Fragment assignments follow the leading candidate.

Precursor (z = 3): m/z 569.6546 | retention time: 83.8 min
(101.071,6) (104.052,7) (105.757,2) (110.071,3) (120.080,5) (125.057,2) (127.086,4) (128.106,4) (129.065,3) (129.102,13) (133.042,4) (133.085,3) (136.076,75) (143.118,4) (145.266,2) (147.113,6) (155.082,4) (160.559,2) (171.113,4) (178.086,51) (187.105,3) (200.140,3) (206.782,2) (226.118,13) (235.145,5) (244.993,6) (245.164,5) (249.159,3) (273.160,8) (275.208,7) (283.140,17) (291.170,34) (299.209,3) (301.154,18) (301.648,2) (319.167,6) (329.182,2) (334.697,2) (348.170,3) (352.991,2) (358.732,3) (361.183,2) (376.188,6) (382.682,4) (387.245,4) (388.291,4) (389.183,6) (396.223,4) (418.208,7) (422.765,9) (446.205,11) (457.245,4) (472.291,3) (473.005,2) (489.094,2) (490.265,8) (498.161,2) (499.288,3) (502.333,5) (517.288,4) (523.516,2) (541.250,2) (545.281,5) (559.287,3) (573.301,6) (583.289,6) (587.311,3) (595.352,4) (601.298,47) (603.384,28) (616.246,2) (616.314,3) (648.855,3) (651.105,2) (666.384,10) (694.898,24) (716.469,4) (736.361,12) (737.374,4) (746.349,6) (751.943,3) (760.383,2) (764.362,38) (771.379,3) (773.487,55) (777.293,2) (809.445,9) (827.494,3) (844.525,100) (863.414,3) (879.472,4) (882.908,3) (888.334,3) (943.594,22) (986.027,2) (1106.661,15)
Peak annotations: 147.113 [y1 +K], 275.208 [y2 +K], 388.291 [y3 +L], 502.333 [y4 +N], 603.384 [y5 +T], 716.469 [y6 +I], 358.732 [y6++], 773.487 [y7 +G], 387.245 [y7++], 844.525 [y8 +A], 422.765 [y8++], 943.594 [y9 +V], 1106.661 [y10 +Y], 666.384 [y12++ +PQ], 694.898 [y13++ +G], 319.167 [b2 +[Acetyl]-YL], 376.188 [b3 +G], 601.298 [b5 +PQ], 764.362 [b6 +Y], 129.102 [y1-H2O], 827.494 [y8-NH3], 301.154 [b2-H2O], 583.289 [b5-H2O], 746.349 [b6-H2O], 178.086 [a1], 291.170 [a2], 573.301 [a5], 127.086 [internal GP-CO], 129.065 [internal AG], 143.118 [internal LG-CO], 155.082 [internal GP], 171.113 [internal LG], 226.118 [internal PQ], 283.140 [internal GPQ], 329.182 [internal ITN], 389.183 [internal PQY], 396.223 [internal LGPQ], 446.205 [internal GPQY], 559.287 [internal PQYVA], 101.071 [imm(Q)], 136.076 [imm(Y)]
Possible identities: {"[Acetyl]-YLGPQYVAGITNLKK": "confident, 99%"}
Modifications: acetylation on the N-terminus
Elemental formula: C80H127N19O22
Theoretical neutral mass: 1705.9403 Da
Precursor error: +1.0 ppm
Explained intensity: 78%
Cleavages seen: 12 of 14
Order not shown by the fragments: Y1-L2, P4-Q5

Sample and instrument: Organism(s): Homo sapiens. The digestion used trypsin. The spectra were recorded with HCD fragmentation.